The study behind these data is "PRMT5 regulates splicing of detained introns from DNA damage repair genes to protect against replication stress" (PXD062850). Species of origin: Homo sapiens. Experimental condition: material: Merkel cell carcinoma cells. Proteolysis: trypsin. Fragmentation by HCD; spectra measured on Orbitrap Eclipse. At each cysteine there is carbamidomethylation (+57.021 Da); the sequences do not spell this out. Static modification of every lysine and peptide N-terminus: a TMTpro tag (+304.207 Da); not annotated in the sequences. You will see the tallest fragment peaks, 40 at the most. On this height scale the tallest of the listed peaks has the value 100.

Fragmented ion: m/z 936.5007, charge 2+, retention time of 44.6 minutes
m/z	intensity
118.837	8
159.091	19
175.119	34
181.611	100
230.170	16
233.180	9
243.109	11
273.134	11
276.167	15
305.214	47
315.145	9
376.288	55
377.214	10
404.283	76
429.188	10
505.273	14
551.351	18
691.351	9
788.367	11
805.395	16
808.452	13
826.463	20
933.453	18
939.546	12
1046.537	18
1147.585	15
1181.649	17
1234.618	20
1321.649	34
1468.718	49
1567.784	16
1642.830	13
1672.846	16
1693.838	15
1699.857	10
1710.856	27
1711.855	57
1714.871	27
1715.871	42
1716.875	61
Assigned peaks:
m/z 175.119: y1
m/z 276.167: y2
m/z 377.214: y3
m/z 505.273: y4
m/z 691.351: y5
m/z 805.395: y6
m/z 933.453: y7
m/z 1046.537: y8
m/z 1147.585: y9
m/z 1234.618: y10
m/z 1321.649: y11
m/z 1468.718: y12
m/z 404.283: b1
m/z 551.351: b2
m/z 826.463: b5
m/z 939.546: b6
m/z 1181.649: b8
m/z 788.367: y6-NH3
m/z 808.452: b5-H2O
m/z 376.288: a1
m/z 243.109: internal QN
m/z 315.145: internal WQ
m/z 429.188: internal QNW
m/z 159.091: immonium W
m/z 305.214: cleaved tag
Top candidate: VFSSTLQNWQTTR (prob. 99%)
Formula: C77[13C]7H131N21[15N]2O25
Calculated monoisotopic mass: 1870.9862 Da
Error: +0.3 ppm
Matched intensity: 57%
Bonds covered: 12 of 12
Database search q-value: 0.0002
Taxon: Homo sapiens
Order taken from the database: none